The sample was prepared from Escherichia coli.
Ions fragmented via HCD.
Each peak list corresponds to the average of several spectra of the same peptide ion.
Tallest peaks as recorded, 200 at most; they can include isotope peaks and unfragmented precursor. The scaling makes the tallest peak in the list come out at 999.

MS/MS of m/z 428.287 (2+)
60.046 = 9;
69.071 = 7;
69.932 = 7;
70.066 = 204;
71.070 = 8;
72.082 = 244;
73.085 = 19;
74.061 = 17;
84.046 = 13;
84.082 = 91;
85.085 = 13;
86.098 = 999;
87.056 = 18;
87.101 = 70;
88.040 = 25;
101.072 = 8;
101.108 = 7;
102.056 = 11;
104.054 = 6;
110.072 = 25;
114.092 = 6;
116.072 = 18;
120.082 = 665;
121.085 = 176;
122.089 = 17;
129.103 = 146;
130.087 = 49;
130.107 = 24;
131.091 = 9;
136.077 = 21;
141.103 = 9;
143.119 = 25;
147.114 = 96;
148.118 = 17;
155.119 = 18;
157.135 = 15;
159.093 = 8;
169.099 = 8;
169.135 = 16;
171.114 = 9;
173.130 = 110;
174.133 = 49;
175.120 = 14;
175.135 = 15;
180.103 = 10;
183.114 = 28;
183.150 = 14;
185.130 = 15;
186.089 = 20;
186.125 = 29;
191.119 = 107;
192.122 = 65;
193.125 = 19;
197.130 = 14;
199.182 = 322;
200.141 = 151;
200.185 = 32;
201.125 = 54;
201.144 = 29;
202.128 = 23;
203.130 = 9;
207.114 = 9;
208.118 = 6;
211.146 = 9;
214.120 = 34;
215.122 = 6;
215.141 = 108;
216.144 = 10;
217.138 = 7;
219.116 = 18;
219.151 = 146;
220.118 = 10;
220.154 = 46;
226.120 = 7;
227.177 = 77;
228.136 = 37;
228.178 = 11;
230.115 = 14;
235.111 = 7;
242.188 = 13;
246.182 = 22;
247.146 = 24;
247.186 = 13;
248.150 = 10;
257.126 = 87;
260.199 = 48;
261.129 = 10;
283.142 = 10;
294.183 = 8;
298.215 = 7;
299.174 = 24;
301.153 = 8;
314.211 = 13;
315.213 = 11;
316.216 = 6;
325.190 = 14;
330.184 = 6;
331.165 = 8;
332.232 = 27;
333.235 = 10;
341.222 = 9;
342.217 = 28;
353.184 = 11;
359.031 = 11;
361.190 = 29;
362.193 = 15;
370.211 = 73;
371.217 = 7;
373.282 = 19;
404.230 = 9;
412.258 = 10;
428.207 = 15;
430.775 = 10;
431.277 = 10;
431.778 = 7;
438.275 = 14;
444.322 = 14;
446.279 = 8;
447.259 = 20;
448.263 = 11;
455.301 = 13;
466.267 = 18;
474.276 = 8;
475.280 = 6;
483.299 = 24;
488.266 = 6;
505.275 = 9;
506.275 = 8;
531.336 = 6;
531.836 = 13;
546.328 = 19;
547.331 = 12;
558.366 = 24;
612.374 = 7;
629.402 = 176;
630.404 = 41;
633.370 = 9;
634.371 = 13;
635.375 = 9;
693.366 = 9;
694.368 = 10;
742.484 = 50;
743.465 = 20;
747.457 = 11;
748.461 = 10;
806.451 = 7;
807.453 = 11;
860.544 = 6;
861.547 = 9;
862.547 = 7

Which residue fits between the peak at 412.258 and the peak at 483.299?
Difference 71.041, in line with alanine (A) (residue mass 71.037).

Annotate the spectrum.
{"147.114": "y1 +K", "260.199": "y2 +I", "373.282": "y3 +L", "444.322": "y4 +A", "558.366": "y5 +N", "629.402": "y6 +A", "742.484": "y7 +L", "114.092": "b1 +[Methyl]-V", "227.177": "b2 +L", "298.215": "b3 +A", "412.258": "b4 +N", "483.299": "b5 +A", "129.103": "y1-H2O", "130.087": "y1-NH3", "242.188": "y2-H2O", "612.374": "y6-NH3", "466.267": "b5-NH3", "199.182": "a2", "455.301": "a5", "157.135": "internal LA-CO", "185.130": "internal LA", "186.089": "internal AN", "257.126": "internal ANA", "299.174": "internal LAN", "370.211": "internal LANA", "72.082": "imm V", "84.082": "imm K-NH3", "86.098": "imm L/I", "87.056": "imm N", "101.108": "imm K", "73.085": "imm V 13C", "85.085": "imm K-NH3 13C", "87.101": "imm L/I 13C", "130.107": "y1-H2O 13C", "131.091": "y1-NH3 13C", "148.118": "y1 13C", "200.185": "a2 13C", "228.178": "b2 13C", "371.217": "internal LANA 13C", "630.404": "y6 13C"}

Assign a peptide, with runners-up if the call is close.
[Methyl]-VLANALIK (99%)

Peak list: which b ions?
b1, b2, b3, b4 and b5.

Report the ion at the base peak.
m/z 86.098 is assigned as imm L/I, that is, the immonium ion of leucine or isoleucine.